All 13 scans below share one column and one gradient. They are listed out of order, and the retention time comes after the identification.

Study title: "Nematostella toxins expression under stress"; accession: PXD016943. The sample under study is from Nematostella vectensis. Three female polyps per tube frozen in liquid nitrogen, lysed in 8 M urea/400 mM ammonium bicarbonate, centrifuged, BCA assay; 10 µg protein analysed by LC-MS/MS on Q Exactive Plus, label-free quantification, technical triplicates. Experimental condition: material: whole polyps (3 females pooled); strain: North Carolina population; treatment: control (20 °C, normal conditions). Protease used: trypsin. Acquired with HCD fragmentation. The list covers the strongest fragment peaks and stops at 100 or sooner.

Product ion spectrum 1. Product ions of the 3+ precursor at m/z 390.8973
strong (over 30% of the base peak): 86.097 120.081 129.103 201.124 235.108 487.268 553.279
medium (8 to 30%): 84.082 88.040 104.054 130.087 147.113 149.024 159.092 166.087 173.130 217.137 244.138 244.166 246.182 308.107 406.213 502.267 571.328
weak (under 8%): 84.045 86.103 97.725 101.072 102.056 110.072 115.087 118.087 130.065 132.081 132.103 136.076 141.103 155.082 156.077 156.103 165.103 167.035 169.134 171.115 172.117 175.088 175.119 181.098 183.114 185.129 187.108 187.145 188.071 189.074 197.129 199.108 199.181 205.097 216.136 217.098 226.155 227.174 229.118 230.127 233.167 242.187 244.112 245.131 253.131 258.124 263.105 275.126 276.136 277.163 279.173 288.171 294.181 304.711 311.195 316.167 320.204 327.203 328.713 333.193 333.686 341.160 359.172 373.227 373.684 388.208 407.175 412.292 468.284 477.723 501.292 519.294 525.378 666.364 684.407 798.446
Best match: MLKPTIPGWK
Probability correct: 98%
Alternative assignments: none
Peak labels: y1 +K = 147.113 | y2 +W = 333.193 | y4 +PG = 487.268 | y4++ = 244.138 | y7 +PTI = 798.446 | b2 +ML = 245.131 | b3 +K = 373.227 | b5 +PT = 571.328 | b6 +I = 684.407 | y1-H2O = 129.103 | y1-NH3 = 130.087 | y2-NH3 = 316.167 | b5-H2O++ = 277.163 | a2 = 217.137 | internal KPT = 327.203 | internal PGW = 341.160 | immonium K-NH3 = 84.082 | immonium L/I = 86.097 | immonium M = 104.054 | immonium W = 159.092
RT (min): 77.5

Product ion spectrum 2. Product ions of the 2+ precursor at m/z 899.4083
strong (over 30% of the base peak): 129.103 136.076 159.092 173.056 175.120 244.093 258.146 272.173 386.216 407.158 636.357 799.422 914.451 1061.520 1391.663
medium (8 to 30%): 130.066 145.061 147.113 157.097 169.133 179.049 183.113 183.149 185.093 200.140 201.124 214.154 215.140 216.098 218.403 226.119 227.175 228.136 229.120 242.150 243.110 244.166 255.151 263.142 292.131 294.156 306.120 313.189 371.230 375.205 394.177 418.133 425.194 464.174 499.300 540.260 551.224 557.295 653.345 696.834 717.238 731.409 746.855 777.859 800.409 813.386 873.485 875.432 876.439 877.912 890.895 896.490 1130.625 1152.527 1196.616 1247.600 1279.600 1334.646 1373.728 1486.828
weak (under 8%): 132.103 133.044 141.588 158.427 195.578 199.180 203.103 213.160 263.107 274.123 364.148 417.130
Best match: [Carbamyl]-EAYGSWFDYHLNPR
Probability correct: 90%
Alternative assignments: none
Peak labels: y1 +R = 175.120 | y2 +P = 272.173 | y3 +N = 386.216 | y4 +L = 499.300 | y5 +H = 636.357 | y6 +Y = 799.422 | y7 +D = 914.451 | y8 +F = 1061.520 | y9 +W = 1247.600 | y11 +GS = 1391.663 | y12++ +Y = 777.859 | y13++ +A = 813.386 | b1 +[Carbamyl]-E = 173.056 | b2 +A = 244.093 | b3 +Y = 407.158 | b4 +G = 464.174 | a1 = 145.061 | a2 = 216.098 | p-NH3++ = 890.895 | internal LN-CO = 200.140 | internal LN = 228.136 | internal AYG = 292.131 | immonium Y = 136.076 | immonium W = 159.092
RT (min): 115.6

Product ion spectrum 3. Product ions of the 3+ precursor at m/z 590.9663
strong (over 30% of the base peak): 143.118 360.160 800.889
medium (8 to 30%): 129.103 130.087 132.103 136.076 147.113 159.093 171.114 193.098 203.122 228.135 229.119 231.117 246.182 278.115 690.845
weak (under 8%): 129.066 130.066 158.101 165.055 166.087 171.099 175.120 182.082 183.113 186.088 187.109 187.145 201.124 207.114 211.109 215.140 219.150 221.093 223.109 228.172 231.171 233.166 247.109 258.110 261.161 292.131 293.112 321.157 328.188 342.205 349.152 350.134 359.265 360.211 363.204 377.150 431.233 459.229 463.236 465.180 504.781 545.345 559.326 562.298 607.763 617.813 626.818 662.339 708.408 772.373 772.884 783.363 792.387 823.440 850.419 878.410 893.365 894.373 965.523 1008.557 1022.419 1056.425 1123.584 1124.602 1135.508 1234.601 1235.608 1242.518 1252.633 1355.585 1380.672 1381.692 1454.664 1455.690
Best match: AVGYGAEDGKDYWLVK
Probability correct: 99%
Alternative assignments: none
Peak labels: y1 +K = 147.113 | y2 +V = 246.182 | y3 +L = 359.265 | y4 +W = 545.345 | y5 +Y = 708.408 | y6 +D = 823.440 | y8 +GK = 1008.557 | y8++ = 504.781 | y9 +D = 1123.584 | y9++ = 562.298 | y10 +E = 1252.633 | y10++ = 626.818 | y11++ +A = 662.339 | y12 +G = 1380.672 | y12++ = 690.845 | y13++ +Y = 772.373 | y14++ +G = 800.889 | y15++ +V = 850.419 | b2 +AV = 171.114 | b3 +G = 228.135 | y1-H2O = 129.103 | y1-NH3 = 130.087 | y2-H2O = 228.172 | y10-H2O = 1234.601 | y10-NH3 = 1235.608 | y10-H2O++ = 617.813 | y14-NH3++ = 792.387 | a2 = 143.118 | internal GA = 129.066 | internal GY-CO = 193.098 | internal GY = 221.093 | internal GAE = 258.110 | internal GYG = 278.115 | internal YGA = 292.131 | internal GYGA = 349.152 | internal YWL = 463.236 | internal DYW = 465.180 | immonium Y = 136.076 | immonium W = 159.093
RT (min): 84.2

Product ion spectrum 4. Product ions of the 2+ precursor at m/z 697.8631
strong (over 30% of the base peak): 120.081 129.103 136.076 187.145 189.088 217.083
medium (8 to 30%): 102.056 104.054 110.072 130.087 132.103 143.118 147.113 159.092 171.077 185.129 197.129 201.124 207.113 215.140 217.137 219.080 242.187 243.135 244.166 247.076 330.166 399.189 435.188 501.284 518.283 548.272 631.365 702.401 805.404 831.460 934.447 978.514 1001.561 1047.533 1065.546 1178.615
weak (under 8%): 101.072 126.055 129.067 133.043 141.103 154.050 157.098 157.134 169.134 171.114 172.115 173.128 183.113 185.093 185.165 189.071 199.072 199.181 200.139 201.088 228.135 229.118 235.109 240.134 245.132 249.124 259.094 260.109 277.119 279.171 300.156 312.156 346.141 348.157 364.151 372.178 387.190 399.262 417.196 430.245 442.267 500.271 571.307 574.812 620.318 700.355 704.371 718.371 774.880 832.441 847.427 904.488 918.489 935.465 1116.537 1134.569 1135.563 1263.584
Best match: SELSFEALKEEL
Probability correct: 99%
Alternative assignments: none
Peak labels: y1 +L = 132.103 | y4 +KEE = 518.283 | y5 +L = 631.365 | y6 +A = 702.401 | y7 +E = 831.460 | y8 +F = 978.514 | y9 +S = 1065.546 | y10 +L = 1178.615 | b2 +SE = 217.083 | b3 +L = 330.166 | b4 +S = 417.196 | b10 = 1134.569 | y2-H2O = 243.135 | y3-H2O = 372.178 | y4-H2O = 500.271 | y9-H2O = 1047.533 | b2-H2O = 199.072 | b3-H2O = 312.156 | b4-H2O = 399.189 | a2 = 189.088 | internal SFE-H2O = 346.141 | internal FEA = 348.157 | internal SFE = 364.151 | internal KEE = 387.190 | internal SFEA = 435.188 | internal EALK = 442.267 | immonium E = 102.056 | immonium F = 120.081
RT (min): 114.6

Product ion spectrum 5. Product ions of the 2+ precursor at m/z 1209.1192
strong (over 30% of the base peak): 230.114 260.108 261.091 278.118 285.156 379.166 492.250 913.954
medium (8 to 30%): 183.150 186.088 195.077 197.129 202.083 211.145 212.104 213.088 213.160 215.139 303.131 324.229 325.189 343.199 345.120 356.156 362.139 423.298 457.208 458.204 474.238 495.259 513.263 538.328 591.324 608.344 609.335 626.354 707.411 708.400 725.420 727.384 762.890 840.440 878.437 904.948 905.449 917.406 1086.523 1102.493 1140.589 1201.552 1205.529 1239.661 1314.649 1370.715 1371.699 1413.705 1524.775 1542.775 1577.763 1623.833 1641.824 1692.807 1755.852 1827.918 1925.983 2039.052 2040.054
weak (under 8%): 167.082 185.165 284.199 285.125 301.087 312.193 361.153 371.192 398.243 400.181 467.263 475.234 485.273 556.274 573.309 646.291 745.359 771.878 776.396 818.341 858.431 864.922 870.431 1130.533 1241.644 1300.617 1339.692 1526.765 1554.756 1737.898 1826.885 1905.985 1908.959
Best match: SNTPILVDGKDVMGDVNAVLTQM
Probability correct: 99%
Alternative assignments: none
Peak labels: y2 +QM = 278.118 | y3 +T = 379.166 | y4 +L = 492.250 | y5 +V = 591.324 | y7 +NA = 776.396 | y15 = 1577.763 | y16 +D = 1692.807 | b2 +SN = 202.083 | b3 +T = 303.131 | b4 +P = 400.181 | b5 +I = 513.263 | b6 +L = 626.354 | b7 +V = 725.420 | b8 +D = 840.440 | b11 +GKD = 1140.589 | b12 +V = 1239.661 | b13 +M = 1370.715 | b15 +GD = 1542.775 | b15++ = 771.878 | b16 +V = 1641.824 | b17 +N = 1755.852 | b17++ = 878.437 | b18 +A = 1826.885 | b18++ = 913.954 | b19 +V = 1925.983 | b20 +L = 2039.052 | y2-H2O = 260.108 | y2-NH3 = 261.091 | y3-H2O = 361.153 | y3-NH3 = 362.139 | y4-H2O = 474.238 | y5-H2O = 573.309 | y8-NH3 = 858.431 | b3-H2O = 285.125 | b5-H2O = 495.259 | b6-H2O = 608.344 | b6-NH3 = 609.335 | b7-H2O = 707.411 | b7-NH3 = 708.400 | b16-H2O = 1623.833 | b18-H2O++ = 904.948 | b18-NH3++ = 905.449 | b19-NH3 = 1908.959 | a5 = 485.273 | internal PI-CO = 183.150 | internal LV-CO = 185.165 | internal NA = 186.088 | internal LT-H2O = 197.129 | internal PI = 211.145 | internal TQ-H2O = 212.104 | internal LV = 213.160 | internal LT = 215.139 | internal TQ = 230.114 | internal AVL = 284.199 | internal VNA = 285.156 | internal TPI = 312.193 | internal PIL = 324.229 | internal KDV = 343.199 | internal NAVL = 398.243 | internal PILV = 423.298 | internal PILVD = 538.328 | b20 isotope = 2040.054
RT (min): 146.7

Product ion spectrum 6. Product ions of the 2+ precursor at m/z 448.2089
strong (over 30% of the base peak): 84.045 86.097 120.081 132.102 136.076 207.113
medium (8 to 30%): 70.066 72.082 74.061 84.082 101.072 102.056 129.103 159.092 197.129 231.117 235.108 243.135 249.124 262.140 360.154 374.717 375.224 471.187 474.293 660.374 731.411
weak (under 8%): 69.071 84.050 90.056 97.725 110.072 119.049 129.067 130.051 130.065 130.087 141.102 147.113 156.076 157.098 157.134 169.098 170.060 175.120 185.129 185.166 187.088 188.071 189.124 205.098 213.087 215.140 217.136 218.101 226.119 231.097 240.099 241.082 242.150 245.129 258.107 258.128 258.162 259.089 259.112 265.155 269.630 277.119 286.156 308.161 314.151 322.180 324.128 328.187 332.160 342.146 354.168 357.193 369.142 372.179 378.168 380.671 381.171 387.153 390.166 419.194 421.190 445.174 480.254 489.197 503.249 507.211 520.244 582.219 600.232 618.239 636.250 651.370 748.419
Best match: EFTEEQL
Probability correct: 95%
Alternative assignments: none
Peak labels: y1 +L = 132.102 | b2 +EF = 277.119 | b3 +T = 378.168 | b4 +E = 507.211 | b5 +E = 636.250 | y2-H2O = 242.150 | y2-NH3 = 243.135 | y3-NH3 = 372.179 | b2-H2O = 259.112 | b3-H2O = 360.154 | b4-H2O = 489.197 | b5-H2O = 618.239 | a1 = 102.056 | a2 = 249.124 | internal EEQ-H2O = 369.142 | internal EEQ = 387.153 | immonium T = 74.061 | immonium E-H2O = 84.045 | immonium L/I = 86.097 | immonium Q = 101.072 | immonium F = 120.081
RT (min): 81.5

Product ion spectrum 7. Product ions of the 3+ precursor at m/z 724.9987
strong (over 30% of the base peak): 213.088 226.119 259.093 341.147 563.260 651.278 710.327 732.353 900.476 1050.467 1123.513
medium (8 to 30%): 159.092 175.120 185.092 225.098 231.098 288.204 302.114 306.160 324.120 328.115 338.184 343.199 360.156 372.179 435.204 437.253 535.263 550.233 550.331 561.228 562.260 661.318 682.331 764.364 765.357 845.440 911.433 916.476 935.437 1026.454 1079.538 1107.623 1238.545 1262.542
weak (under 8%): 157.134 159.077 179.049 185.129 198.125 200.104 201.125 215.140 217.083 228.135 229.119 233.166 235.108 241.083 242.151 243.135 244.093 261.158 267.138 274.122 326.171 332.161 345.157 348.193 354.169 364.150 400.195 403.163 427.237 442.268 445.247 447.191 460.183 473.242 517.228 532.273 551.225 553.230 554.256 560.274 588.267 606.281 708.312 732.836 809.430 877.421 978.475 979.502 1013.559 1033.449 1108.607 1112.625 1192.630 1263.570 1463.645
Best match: RENYFPQDPDFITDEMR
Probability correct: 99%
Alternative assignments: none
Peak labels: y1 +R = 175.120 | y2 +M = 306.160 | y3 +E = 435.204 | y4 +D = 550.233 | y5 +T = 651.278 | y6 +I = 764.364 | y7 +F = 911.433 | y8 +D = 1026.454 | y9 +P = 1123.513 | y9++ = 562.260 | y10 +D = 1238.545 | y12 +PQ = 1463.645 | b3 +REN = 400.195 | b4 +Y = 563.260 | b5 +F = 710.327 | b7 +PQ = 935.437 | b8 +D = 1050.467 | b10 +PD = 1262.542 | b8-NH3 = 1033.449 | b8-NH3++ = 517.228 | a4 = 535.263 | a5 = 682.331 | internal DPD = 328.115 | internal PQD = 341.147 | internal PDF = 360.156 | internal PDFI = 473.242 | internal PQDPD = 553.230
RT (min): 103.5

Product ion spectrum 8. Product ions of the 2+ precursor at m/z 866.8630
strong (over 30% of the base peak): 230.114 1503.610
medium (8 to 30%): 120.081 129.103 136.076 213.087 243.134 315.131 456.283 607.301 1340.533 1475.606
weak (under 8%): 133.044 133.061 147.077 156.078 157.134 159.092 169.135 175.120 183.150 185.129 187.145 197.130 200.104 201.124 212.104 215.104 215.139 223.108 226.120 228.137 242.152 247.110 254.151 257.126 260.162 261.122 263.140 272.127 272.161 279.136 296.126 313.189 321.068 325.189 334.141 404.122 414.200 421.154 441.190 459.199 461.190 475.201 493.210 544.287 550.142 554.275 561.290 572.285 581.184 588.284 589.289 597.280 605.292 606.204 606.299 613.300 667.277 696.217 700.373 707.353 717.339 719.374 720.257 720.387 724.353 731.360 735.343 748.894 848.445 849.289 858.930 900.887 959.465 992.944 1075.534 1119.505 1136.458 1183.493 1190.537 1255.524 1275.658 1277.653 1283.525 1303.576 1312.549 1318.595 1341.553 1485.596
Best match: GDFTEDDAREFGYPN
Probability correct: 99%
Alternative assignments: none
Peak labels: y1 +N = 133.061 | y2 +P = 230.114 | y10 = 1183.493 | y11 +E = 1312.549 | b10 = 1136.458 | b11 +F = 1283.525 | b12 +G = 1340.533 | b13 +Y = 1503.610 | y2-H2O = 212.104 | y2-NH3 = 213.087 | b13-H2O = 1485.596 | a11 = 1255.524 | a13 = 1475.606 | internal EFG = 334.141 | immonium F = 120.081 | immonium Y = 136.076
RT (min): 92.3

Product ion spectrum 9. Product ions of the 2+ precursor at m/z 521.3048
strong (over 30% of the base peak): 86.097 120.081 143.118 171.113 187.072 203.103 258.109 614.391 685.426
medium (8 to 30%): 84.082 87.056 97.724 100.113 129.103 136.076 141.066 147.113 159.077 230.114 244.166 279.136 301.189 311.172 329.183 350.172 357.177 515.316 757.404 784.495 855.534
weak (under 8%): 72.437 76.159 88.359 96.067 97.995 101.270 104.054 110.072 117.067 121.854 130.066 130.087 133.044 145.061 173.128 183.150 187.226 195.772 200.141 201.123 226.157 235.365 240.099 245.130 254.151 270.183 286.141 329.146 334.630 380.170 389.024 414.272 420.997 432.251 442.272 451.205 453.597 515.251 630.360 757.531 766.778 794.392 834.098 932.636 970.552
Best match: ADAVAVTLGPK
Probability correct: 99%
Alternative assignments: none
Peak labels: y1 +K = 147.113 | y2 +P = 244.166 | y3 +G = 301.189 | y4 +L = 414.272 | y5 +T = 515.316 | y6 +V = 614.391 | y7 +A = 685.426 | y8 +V = 784.495 | y9 +A = 855.534 | y10 +D = 970.552 | b2 +AD = 187.072 | b3 +A = 258.109 | b4 +V = 357.177 | y1-H2O = 129.103 | y1-NH3 = 130.087 | y2-H2O = 226.157 | b3-H2O = 240.099 | a2 = 159.077 | a3 = 230.114 | a4 = 329.183 | internal AV-CO = 143.118 | internal AV = 171.113 | internal VT-CO = 173.128 | internal VT = 201.123 | internal VAV = 270.183 | internal DAV = 286.141 | immonium K-NH3 = 84.082 | immonium L/I = 86.097
RT (min): 60.2

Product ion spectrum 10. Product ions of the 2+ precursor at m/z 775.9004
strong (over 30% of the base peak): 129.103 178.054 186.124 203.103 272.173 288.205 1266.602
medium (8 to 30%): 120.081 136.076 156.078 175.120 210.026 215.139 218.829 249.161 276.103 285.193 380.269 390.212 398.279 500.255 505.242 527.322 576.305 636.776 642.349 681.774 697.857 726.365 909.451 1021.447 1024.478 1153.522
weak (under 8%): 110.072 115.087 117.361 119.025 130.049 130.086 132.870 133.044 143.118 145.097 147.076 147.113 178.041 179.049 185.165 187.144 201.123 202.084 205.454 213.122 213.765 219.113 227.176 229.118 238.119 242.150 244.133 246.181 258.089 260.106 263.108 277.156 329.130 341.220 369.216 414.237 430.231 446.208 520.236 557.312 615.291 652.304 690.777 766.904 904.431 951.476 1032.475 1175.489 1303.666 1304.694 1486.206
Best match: VGKLEDGTVFDTNR
Probability correct: 99%
Alternative assignments: none
Peak labels: y1 +R = 175.120 | y3 +TN = 390.212 | y4 +D = 505.242 | y5 +F = 652.304 | y8 +GTV = 909.451 | y9 +D = 1024.478 | y10 +E = 1153.522 | y11 +L = 1266.602 | y12++ +K = 697.857 | y13++ +G = 726.365 | b3 +VGK = 285.193 | b4 +L = 398.279 | b5 +E = 527.322 | b6 +D = 642.349 | b4-H2O = 380.269 | a2 = 129.103 | p-H2O++ = 766.904 | immonium F = 120.081
RT (min): 61.1

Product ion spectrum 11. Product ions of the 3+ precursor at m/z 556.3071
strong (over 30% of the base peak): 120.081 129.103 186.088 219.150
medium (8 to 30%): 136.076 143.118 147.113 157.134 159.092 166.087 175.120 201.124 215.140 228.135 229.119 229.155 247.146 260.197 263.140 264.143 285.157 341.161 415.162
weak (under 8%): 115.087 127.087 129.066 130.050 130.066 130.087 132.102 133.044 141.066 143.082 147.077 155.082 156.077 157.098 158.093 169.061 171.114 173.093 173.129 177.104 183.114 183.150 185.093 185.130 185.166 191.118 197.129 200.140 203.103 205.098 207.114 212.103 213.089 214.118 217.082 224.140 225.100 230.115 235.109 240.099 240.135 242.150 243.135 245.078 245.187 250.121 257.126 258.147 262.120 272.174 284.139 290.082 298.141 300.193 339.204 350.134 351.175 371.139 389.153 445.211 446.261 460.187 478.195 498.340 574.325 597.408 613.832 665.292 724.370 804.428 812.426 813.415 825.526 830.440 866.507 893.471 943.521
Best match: ANVVGPWIQQQGEKL
Probability correct: 99%
Alternative assignments: none
Peak labels: y1 +L = 132.102 | y2 +K = 260.197 | y4 +GE = 446.261 | y5 +Q = 574.325 | y7 +QQ = 830.440 | y8 +I = 943.521 | y10++ +PW = 613.832 | b2 +AN = 186.088 | b3 +V = 285.157 | y7-H2O = 812.426 | y7-NH3 = 813.415 | b2-NH3 = 169.061 | a2 = 158.093 | immonium W = 159.092
RT (min): 97.0

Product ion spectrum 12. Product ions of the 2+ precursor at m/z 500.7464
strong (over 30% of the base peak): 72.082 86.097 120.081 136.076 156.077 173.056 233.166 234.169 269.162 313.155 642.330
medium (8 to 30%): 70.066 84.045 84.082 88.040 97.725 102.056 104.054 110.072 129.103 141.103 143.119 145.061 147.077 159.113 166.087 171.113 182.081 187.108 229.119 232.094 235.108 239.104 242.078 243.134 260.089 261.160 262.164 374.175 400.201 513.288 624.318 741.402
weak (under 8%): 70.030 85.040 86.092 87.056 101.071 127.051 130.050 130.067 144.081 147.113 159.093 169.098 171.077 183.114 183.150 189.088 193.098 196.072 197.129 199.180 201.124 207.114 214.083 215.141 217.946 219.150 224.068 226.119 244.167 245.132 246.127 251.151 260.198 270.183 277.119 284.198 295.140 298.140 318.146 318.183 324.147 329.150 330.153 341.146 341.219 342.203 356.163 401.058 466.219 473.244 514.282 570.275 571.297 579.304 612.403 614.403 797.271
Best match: DGSVELMLH
Probability correct: 99%
Alternative assignments: none
Peak labels: y1 +H = 156.077 | y2 +L = 269.162 | y3 +M = 400.201 | y4 +L = 513.288 | y5 +E = 642.330 | y6 +V = 741.402 | b2 +DG = 173.056 | b3 +S = 260.089 | y2-H2O = 251.151 | y5-H2O = 624.318 | b3-H2O = 242.078 | b4-H2O = 341.146 | a1 = 88.040 | a2 = 145.061 | a3 = 232.094 | internal SV-CO = 159.113 | internal SV-H2O = 169.098 | internal SV = 187.108 | internal VE-CO = 201.124 | internal EL-CO = 215.141 | internal VE = 229.119 | internal EL = 243.134 | internal LM = 245.132 | internal VEL = 342.203 | internal ELM-H2O = 356.163 | internal ELM = 374.175 | internal VELM = 473.244 | immonium V = 72.082 | immonium E-H2O = 84.045 | immonium L/I = 86.097 | immonium E = 102.056 | immonium M = 104.054 | immonium H = 110.072
RT (min): 87.8

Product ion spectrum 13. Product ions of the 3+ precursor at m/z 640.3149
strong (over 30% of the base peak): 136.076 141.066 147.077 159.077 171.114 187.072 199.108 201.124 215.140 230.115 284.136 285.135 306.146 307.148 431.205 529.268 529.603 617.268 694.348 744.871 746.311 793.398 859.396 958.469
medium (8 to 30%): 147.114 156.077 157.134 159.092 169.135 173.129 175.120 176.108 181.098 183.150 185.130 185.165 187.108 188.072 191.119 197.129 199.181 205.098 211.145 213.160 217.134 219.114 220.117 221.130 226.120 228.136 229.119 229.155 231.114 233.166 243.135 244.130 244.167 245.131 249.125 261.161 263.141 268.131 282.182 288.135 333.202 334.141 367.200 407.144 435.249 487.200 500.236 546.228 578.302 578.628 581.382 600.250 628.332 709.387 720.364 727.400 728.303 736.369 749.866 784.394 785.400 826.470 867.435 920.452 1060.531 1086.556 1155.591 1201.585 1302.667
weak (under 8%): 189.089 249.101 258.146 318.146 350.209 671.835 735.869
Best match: ADFPTSVDKVLEADFHQ
Probability correct: 99%
Alternative assignments: none
Peak labels: y1 +Q = 147.077 | y2 +H = 284.136 | y3 +F = 431.205 | y4 +D = 546.228 | y5 +A = 617.268 | y6 +E = 746.311 | y7 +L = 859.396 | y8 +V = 958.469 | y9 +K = 1086.556 | y10 +D = 1201.585 | y12++ +SV = 694.348 | y14++ +PT = 793.398 | y14+++ = 529.268 | b2 +AD = 187.072 | b3 +F = 334.141 | b10 = 1060.531 | b12 +LE = 1302.667 | b14++ +AD = 744.871 | y5-NH3 = 600.250 | y6-H2O = 728.303 | y13-NH3++ = 736.369 | y14-H2O++ = 784.394 | b11-H2O++ = 578.302 | b14-H2O++ = 735.869 | a2 = 159.077 | a3 = 306.146 | internal PTSVD = 500.236 | internal PTSVDK = 628.332 | y14+++ isotope = 529.603
RT (min): 114.9